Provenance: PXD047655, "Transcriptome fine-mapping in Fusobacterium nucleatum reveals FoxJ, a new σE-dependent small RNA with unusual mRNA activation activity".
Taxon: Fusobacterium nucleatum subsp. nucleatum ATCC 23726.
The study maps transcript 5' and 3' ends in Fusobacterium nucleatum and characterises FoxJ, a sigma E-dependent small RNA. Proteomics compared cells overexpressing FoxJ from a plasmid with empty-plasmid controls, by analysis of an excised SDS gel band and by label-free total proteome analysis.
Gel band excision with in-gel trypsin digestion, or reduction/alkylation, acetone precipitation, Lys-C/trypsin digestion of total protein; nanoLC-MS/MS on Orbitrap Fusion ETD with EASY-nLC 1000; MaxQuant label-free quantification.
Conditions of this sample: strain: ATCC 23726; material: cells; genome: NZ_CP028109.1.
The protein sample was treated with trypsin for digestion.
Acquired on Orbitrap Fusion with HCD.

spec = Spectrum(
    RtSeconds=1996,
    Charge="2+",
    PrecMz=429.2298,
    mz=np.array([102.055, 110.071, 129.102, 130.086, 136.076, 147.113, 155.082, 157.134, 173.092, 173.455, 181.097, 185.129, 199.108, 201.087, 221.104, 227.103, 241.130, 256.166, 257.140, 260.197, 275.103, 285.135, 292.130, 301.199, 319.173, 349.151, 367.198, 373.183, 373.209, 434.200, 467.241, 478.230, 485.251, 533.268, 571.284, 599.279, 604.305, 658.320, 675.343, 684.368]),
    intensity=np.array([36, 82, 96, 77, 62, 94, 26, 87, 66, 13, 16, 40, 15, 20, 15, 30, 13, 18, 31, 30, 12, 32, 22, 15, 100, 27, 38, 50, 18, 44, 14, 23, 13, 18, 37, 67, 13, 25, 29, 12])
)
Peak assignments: 129.102 [y1-H2O]; 147.113 [y1]; 110.071 [immonium H]; 130.086 [y1-NH3]; 102.055 [immonium E]; 285.135 [b2]; 257.140 [a2]; 373.209 [y3]; 467.241 [b4-H2O]; 485.251 [b4]
Top candidate: HFISPEK
Confidence in the match: very likely, 95%
Share of listed intensity explained: 33%
Cleavages seen: 3 of 6
Neutral mass: 856.445 Da
Order not fixed by the main ion series: H1-F2, I3-S4, P5-E6